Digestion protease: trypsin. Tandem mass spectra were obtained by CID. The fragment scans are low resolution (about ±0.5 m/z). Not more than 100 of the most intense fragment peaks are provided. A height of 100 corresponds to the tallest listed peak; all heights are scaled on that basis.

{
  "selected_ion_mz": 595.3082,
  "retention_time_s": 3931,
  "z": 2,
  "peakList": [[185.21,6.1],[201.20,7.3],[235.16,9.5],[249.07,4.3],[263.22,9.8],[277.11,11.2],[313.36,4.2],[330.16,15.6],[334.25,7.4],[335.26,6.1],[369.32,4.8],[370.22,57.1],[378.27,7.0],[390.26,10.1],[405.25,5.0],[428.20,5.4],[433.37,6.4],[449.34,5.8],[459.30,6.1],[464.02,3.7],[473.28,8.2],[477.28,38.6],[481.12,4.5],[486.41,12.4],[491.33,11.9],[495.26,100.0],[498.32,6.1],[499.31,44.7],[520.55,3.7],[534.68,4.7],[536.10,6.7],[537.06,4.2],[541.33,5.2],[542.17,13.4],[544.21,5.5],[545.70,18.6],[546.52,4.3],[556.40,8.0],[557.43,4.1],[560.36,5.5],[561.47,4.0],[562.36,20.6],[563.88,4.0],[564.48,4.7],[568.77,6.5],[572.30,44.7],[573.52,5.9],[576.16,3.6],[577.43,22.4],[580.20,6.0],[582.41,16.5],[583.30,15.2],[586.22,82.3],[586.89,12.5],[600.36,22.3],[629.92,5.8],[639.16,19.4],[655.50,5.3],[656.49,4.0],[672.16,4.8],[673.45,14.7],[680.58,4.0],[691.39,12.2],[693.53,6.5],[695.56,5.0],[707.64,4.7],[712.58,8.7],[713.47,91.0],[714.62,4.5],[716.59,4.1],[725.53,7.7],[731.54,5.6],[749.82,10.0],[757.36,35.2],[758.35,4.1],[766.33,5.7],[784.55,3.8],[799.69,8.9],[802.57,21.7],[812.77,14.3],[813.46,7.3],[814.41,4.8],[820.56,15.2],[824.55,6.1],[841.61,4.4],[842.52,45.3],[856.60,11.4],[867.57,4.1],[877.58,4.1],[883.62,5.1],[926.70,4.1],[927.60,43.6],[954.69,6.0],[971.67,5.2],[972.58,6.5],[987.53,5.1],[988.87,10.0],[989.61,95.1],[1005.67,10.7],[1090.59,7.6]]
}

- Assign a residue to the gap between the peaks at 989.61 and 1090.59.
  A gap of 100.98 fits threonine (T), residue mass 101.05.

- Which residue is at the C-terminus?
  R, that is, arginine.

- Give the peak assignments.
  y1 at 185.21, y2 at 313.36, y3 at 370.22, y4 at 499.31, y5 at 600.36, y6 at 713.47, y7 at 842.52, y8 at 989.61, y8^2+ at 495.26, y9 at 1090.59, b2 at 201.20, b4 at 477.28, b6 at 691.39, b7 at 820.56, b8 at 877.58, b9 at 1005.67, y5-H2O at 582.41, y7-H2O at 824.55, y8-NH3 at 972.58, y8-H2O^2+ at 486.41, b3-H2O at 330.16, b4-H2O at 459.30, b5-H2O at 572.30, b6-H2O at 673.45, b7-H2O at 802.57, b9-H2O at 987.53, a4 at 449.34, a5 at 562.36, parent-H2O^2+ at 586.22, y6 iso1 at 714.62

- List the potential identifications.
  VTFEITEGQR[Label:13C(6)15N(4)]
How sure: 99%
Lower-ranked matches: none found